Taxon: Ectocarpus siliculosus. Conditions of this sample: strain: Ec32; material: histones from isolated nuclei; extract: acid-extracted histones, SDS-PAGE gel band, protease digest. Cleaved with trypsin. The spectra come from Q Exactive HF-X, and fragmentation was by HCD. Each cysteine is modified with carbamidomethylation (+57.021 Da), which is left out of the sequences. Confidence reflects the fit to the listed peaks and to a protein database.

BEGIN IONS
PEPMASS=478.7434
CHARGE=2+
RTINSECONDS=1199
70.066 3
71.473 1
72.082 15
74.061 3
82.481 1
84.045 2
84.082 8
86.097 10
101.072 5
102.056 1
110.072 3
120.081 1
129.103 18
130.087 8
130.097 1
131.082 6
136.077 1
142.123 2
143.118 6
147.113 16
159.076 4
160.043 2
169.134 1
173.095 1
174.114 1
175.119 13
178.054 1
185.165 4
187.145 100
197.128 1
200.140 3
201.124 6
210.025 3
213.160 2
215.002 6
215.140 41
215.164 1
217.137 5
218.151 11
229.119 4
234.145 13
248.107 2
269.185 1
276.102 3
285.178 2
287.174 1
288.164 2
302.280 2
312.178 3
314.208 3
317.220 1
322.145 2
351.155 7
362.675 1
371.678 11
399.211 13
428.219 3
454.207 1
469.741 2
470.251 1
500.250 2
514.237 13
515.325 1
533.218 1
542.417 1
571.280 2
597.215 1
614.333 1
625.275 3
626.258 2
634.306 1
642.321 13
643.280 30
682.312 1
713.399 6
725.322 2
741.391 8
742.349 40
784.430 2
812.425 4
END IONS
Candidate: TLVEDSHR
Conf.: 99%
Mods: none
Chemical formula: C39H65N13O15
Mass error: -0.1 ppm
Explained intensity: 63%
Backbone bonds with an ion: 7 of 7
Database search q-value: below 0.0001
Neutral mass: 955.472 Da
Labelled peaks:
187.145: a2
215.140: b2
742.349: y6
643.280: y5
72.082: immonium V
399.211: y3
514.237: y4
175.119: y1
371.678: y6++
86.097: immonium L/I
201.124: int. VE-CO
185.165: int. LV-CO
229.119: int. VE
428.219: y7++
625.275: y5-H2O
110.072: immonium H
74.061: a1
314.208: b3
312.178: y2
725.322: y6-NH3
213.160: int. LV
322.145: y5++
84.045: immonium E-H2O
626.258: y5-NH3
469.741: precursor-H2O++
362.675: y6-H2O++
102.056: immonium E
197.128: b2-H2O